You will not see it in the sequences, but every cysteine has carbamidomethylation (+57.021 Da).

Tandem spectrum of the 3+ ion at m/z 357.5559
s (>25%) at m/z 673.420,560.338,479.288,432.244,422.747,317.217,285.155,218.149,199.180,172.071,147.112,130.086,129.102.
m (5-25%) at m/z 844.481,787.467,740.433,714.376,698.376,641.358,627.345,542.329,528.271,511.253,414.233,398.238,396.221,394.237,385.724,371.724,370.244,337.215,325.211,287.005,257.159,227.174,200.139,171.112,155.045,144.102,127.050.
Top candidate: LLGNIKN(+0.98)VAK (0.99)
Modified residues: deamidation on N7
Error: -3.4 ppm
Intensity explained: 81%
Protein: Peptidyl-prolyl cis-trans isomerase FKBP3 (FKBP3, Q00688)
Organism: Homo sapiens
Neutral mass: 1069.646 Da
Residues the ladder does not order: none
Marked peaks: 129.102 -> y1-H2O, 130.086 -> y1-NH3, 147.112 -> y1, 171.112 -> int. LG, 172.071 -> int. GN, 199.180 -> a2, 200.139 -> y2-H2O, 218.149 -> y2, 227.174 -> b2, 285.155 -> int. LGN, 317.217 -> y3, 337.215 -> y6++, 370.244 -> a4, 385.724 -> y7-NH3++, 394.237 -> y7++, 398.238 -> b4, 414.233 -> y8-NH3++, 422.747 -> y8++, 432.244 -> y4, 479.288 -> y9++, 560.338 -> y5, 673.420 -> y6, 787.467 -> y7, 844.481 -> y8

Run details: The analysed material came from Homo sapiens. The digesting enzyme was trypsin. Peptides were fragmented with HCD.